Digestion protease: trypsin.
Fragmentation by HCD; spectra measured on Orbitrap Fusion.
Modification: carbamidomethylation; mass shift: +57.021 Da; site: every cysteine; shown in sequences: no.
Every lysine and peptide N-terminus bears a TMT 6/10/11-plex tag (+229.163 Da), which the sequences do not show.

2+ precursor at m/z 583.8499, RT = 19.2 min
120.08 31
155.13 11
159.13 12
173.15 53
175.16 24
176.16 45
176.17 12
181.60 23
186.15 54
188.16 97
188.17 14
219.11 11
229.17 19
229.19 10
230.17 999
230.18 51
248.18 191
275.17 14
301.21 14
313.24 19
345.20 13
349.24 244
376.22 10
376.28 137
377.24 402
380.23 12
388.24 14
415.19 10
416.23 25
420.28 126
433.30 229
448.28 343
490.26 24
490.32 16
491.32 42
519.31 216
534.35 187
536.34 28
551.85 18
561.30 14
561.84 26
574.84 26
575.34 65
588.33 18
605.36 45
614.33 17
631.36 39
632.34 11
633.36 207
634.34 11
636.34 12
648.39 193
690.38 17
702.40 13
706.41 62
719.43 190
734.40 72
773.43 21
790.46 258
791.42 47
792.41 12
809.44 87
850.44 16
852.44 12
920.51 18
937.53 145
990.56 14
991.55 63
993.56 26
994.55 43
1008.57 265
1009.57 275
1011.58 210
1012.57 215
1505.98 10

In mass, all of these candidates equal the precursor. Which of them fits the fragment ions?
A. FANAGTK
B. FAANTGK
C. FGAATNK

Answer B: FAANTGK.

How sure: high
Fragment matches:
376.28 y1
433.30 y2
534.35 y3
648.39 y4
719.43 y5
790.46 y6
377.24 b1
448.28 b2
519.31 b3
633.36 b4
734.40 b5
791.42 b6
631.36 y4-NH3
702.40 y5-NH3
773.43 y6-NH3
349.24 a1
420.28 a2
491.32 a3
605.36 a4
706.41 a5
574.84 prec-H2O 2+
575.34 prec-NH3 2+
120.08 F immonium
230.17 cleaved tag